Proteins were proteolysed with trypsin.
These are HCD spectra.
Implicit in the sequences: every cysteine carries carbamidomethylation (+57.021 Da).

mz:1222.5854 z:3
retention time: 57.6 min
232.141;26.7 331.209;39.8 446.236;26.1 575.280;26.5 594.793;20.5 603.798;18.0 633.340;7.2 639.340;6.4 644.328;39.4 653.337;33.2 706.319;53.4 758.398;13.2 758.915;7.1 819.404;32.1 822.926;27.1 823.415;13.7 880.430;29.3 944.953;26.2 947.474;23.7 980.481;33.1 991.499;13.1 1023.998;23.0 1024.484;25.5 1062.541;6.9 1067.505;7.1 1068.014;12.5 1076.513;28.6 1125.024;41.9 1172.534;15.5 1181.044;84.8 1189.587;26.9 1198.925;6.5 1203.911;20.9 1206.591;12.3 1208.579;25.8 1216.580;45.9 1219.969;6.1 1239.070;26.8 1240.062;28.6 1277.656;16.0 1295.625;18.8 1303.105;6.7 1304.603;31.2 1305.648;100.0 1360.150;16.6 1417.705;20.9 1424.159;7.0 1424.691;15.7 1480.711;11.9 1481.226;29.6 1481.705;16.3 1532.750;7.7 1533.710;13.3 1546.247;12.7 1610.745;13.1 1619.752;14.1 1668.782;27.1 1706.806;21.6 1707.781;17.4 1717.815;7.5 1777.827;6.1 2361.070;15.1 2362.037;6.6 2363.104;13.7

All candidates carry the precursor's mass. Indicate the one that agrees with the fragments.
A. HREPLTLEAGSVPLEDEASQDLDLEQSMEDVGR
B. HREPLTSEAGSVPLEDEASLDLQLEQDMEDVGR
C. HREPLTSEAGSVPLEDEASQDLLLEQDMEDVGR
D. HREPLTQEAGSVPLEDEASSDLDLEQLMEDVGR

Select D (HREPLTQEAGSVPLEDEASSDLDLEQLMEDVGR). b and y ions that find a matching peak: 10 for A, 10 for B, 15 for C and 40 for D.

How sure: confident
Peak annotations: y2 232.141; y3 331.209; y4 446.236; y5 575.280; b11-H2O 2+ 594.793; b11 2+ 603.798; b5 633.340; b12-H2O 2+ 644.328; b12 2+ 653.337; y6 706.319; b14 2+ 758.398; y7 819.404; b15 2+ 822.926; b16 2+ 880.430; b17 2+ 944.953; y8 947.474; b18 2+ 980.481; b8 991.499; b19 2+ 1023.998; b9 1062.541; b20 2+ 1067.505; b20 2+ 13C 1068.014; y9 1076.513; b21 2+ 1125.024; b22-H2O 2+ 1172.534; y21 2+ 1181.044; y10 1189.587; b11 1206.591; p-H2O 3+ 1216.580; b23 2+ 1239.070; a12 1277.656; b24 2+ 1295.625; y11 1304.603; b12 1305.648; b25 2+ 1360.150; y12 1417.705; b26 2+ 1424.159; b27 2+ 1480.711; y13 1532.750; b28 2+ 1546.247; b29 2+ 1610.745; y14 1619.752; y15 1706.806; b31 2+ 1717.815; y16 1777.827; y21 2361.070